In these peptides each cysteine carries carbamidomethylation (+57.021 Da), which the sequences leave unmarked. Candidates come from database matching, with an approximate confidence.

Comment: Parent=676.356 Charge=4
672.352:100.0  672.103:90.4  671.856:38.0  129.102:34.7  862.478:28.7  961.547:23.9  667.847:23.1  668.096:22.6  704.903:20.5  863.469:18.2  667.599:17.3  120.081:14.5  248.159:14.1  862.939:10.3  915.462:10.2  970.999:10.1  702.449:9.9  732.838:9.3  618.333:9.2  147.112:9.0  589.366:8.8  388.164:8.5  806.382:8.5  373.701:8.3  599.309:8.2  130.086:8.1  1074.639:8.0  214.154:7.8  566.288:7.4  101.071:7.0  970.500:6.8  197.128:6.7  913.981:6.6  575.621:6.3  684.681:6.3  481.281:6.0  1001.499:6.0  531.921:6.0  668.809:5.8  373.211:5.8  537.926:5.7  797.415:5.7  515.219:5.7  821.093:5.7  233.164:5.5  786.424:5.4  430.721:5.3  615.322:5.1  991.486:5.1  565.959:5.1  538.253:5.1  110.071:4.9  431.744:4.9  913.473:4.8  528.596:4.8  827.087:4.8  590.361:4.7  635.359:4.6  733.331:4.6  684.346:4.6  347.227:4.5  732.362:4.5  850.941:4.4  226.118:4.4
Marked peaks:
147.11: y(1)
248.16: y(2)
347.23: y(3)
589.37: y(5)
197.13: y(5)(3+)
702.45: y(6)
862.48: y(7)
431.74: y(7)(2+)
961.55: y(8)
481.28: y(8)(2+)
1074.64: y(9)
913.47: y(15)(2+)
970.50: y(16)(2+)
821.09: y(20)(3+)
635.36: b(5)
129.10: y(1)-18
130.09: y(1)-17
618.33: b(5)-17
373.21: b(6)-18(2+)
373.70: b(6)-17(2+)
430.72: b(7)-17(2+)
668.81: b(11)-17(2+)
732.36: b(12)-18(2+)
732.84: b(12)-17(2+)
806.38: b(13)-17(2+)
101.07: a(1)
214.15: a(2)
671.86: p-18(4+)
672.10: p-17(4+)
388.16: int. CLN
110.07: immonium H
120.08: immonium F
672.35: p-17(4+) M+1
913.98: y(15)(2+) M+1
971.00: y(16)(2+) M+1
Candidate: QLKQHQNTMEDKFIVCLNKVTK [almost certain, 99%]
Modified residues: only the fixed ones; Formula: C117H196N34O35S2; Theoretical neutral mass: 2701.4044 Da; Cleavages seen: 12 of 21; Protein: DNA-dependent protein kinase catalytic subunit (PRKDC, P78527); Organism: Homo sapiens

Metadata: The sample derives from Homo sapiens. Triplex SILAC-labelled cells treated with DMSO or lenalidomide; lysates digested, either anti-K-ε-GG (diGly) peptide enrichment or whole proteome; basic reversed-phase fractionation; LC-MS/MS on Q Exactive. Experimental condition: extract: whole proteome; method: triplex SILAC (light/medium/heavy), basic reversed-phase fractionation, Q Exactive; silac mix: light lenalidomide 1 uM, medium lenalidomide 10 uM, heavy DMSO; fraction: 15. Digestion protease: trypsin. MS2 fragmentation method: HCD.